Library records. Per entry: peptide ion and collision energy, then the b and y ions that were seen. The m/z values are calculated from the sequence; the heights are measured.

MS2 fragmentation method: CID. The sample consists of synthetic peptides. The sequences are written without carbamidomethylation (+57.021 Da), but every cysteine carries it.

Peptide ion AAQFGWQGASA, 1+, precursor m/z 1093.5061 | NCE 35
433.204 (7) <y5>
475.230 (2) <b5>
619.283 (7) <y6>
661.309 (26) <b6>
676.305 (9) <y7>
789.368 (54) <b7>
823.373 (27) <y8>
846.389 (20) <b8>
917.426 (100) <b9>
951.432 (20) <y9>
1004.458 (74) <b10>
1022.469 (2) <y10>

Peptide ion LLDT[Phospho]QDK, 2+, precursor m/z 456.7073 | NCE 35
147.113 (3) <y1>
227.175 (36) <b2>
262.140 (5) <y2>
342.202 (16) <b3>
343.623 (6) <y5(2+)>
390.198 (8) <y3>
400.165 (7) <y6(2+)>
523.216 (2) <b4>
571.212 (16) <y4>
651.275 (5) <b5>
686.239 (100) <y5>
766.302 (5) <b6>
799.323 (14) <y6>

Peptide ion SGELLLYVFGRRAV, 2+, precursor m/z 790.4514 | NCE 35
274.103 (13) <b3>
345.224 (10) <y3>
387.187 (18) <b4>
484.277 (11) <y8(2+)>
500.271 (28) <b5>
501.326 (5) <y4>
540.819 (28) <y9(2+)>
558.347 (5) <y5>
597.361 (7) <y10(2+)>
613.356 (12) <b6>
618.343 (6) <b11(2+)>
653.903 (100) <y11(2+)>
696.393 (59) <b12(2+)>
705.415 (29) <y6>
718.425 (13) <y12(2+)>
731.912 (26) <b13(2+)>
746.935 (7) <y13(2+)>
776.419 (11) <b7>
804.484 (5) <y7>
875.487 (12) <b8>
967.547 (11) <y8>
1022.556 (4) <b9>
1079.577 (1) <b10>
1080.631 (8) <y9>
1193.715 (4) <y10>
1235.678 (10) <b11>

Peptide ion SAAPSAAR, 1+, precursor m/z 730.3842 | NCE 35
246.156 (9) <y2>
317.193 (20) <y3>
327.166 (100) <b4>
404.225 (9) <y4>
414.198 (14) <b5>
485.235 (31) <b6>
501.278 (86) <y5>
556.273 (31) <b7>
572.315 (43) <y6>
643.352 (20) <y7>

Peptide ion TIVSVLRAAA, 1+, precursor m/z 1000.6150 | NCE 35
388.230 (4) <y4>
401.239 (4) <b4>
500.308 (5) <b5>
501.314 (5) <y5>
600.383 (7) <y6>
613.392 (7) <b6>
687.415 (8) <y7>
769.493 (100) <b7>
786.483 (8) <y8>
840.530 (32) <b8>
899.567 (8) <y9>
911.567 (65) <b9>

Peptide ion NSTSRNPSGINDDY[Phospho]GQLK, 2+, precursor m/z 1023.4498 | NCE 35
445.277 (4) <y4>
451.210 (3) <b9(2+)>
546.263 (19) <b5>
622.287 (2) <b12(2+)>
645.274 (3) <y11(2+)>
660.306 (31) <b6>
688.307 (42) <y5>
750.822 (2) <y13(2+)>
757.359 (3) <b7>
801.315 (2) <b14(2+)>
803.333 (29) <y6>
828.872 (11) <y14(2+)>
829.826 (5) <b15(2+)>
844.391 (26) <b8>
872.389 (9) <y15(2+)>
893.855 (8) <b16(2+)>
901.412 (16) <b9>
918.360 (7) <y7>
922.912 (17) <y16(2+)>
950.397 (5) <b17(2+)>
966.428 (17) <y17(2+)>
1014.496 (100) <b10>
1032.403 (8) <y8>
1128.539 (13) <b11>
1145.487 (8) <y9>
1202.509 (14) <y10>
1243.566 (34) <b12>
1289.541 (9) <y11>
1358.593 (44) <b13>
1386.594 (40) <y12>
1500.637 (9) <y13>
1601.623 (6) <b14>
1658.644 (2) <b15>
1786.703 (7) <b16>
1899.787 (2) <b17>

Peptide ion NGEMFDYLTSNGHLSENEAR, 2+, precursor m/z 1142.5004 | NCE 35
375.199 (2) <y3>
432.155 (2) <b4>
489.242 (14) <y4>
563.765 (2) <y10(2+)>
579.223 (3) <b5>
618.284 (9) <y5>
657.805 (2) <y12(2+)>
694.250 (10) <b6>
705.316 (58) <y6>
714.347 (2) <y13(2+)>
795.879 (19) <y14(2+)>
818.400 (39) <y7>
853.392 (9) <y15(2+)>
857.313 (6) <b7>
926.927 (17) <y16(2+)>
955.459 (24) <y8>
970.398 (10) <b8>
992.447 (27) <y17(2+)>
1012.481 (48) <y9>
1055.445 (3) <b19(2+)>
1056.968 (9) <y18(2+)>
1071.445 (7) <b9>
1085.479 (13) <y19(2+)>
1126.524 (33) <y10>
1158.477 (2) <b10>
1213.556 (74) <y11>
1272.520 (2) <b11>
1314.603 (100) <y12>
1329.542 (4) <b12>
1427.687 (48) <y13>
1466.600 (22) <b13>
1579.685 (33) <b14>
1590.751 (51) <y14>
1666.717 (6) <b15>
1705.778 (19) <y15>
1795.759 (9) <b16>
1852.846 (8) <y16>
1909.802 (2) <b17>
1983.886 (2) <y17>